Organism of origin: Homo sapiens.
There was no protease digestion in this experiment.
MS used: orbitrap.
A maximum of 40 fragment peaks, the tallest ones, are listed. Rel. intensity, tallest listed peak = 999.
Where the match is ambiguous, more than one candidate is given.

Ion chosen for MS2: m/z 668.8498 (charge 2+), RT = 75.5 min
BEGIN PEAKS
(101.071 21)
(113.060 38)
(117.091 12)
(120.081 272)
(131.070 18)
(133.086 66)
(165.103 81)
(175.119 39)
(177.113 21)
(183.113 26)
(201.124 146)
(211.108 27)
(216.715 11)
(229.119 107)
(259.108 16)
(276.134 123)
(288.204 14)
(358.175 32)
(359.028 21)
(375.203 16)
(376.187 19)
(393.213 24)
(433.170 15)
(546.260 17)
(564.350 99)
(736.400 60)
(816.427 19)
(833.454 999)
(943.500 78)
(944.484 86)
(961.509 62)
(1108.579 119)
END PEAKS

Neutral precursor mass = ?
That works out to 1335.685 Da: (m/z − 1.00728) × 2.

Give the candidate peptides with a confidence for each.
EVFQPGDYIIR
Match confidence: high

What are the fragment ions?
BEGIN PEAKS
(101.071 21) immonium Q
(113.060 38) unassigned
(117.091 12) unassigned
(120.081 272) immonium F
(131.070 18) unassigned
(133.086 66) unassigned
(165.103 81) unassigned
(175.119 39) y1
(177.113 21) unassigned
(183.113 26) unassigned
(201.124 146) a2
(211.108 27) b2-H2O
(216.715 11) unassigned
(229.119 107) b2
(259.108 16) unassigned
(276.134 123) int. FQ
(288.204 14) y2
(358.175 32) b3-H2O
(359.028 21) unassigned
(375.203 16) int. VFQ
(376.187 19) b3
(393.213 24) unassigned
(433.170 15) int. PGDY
(546.260 17) int. PGDYI
(564.350 99) y4
(736.400 60) y6
(816.427 19) y7-NH3
(833.454 999) y7
(943.500 78) y8-H2O
(944.484 86) y8-NH3
(961.509 62) y8
(1108.579 119) y9
END PEAKS

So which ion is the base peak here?
Peak m/z 833.454 -> y7: the last 7 residues (PGDYIIR), charge 1+.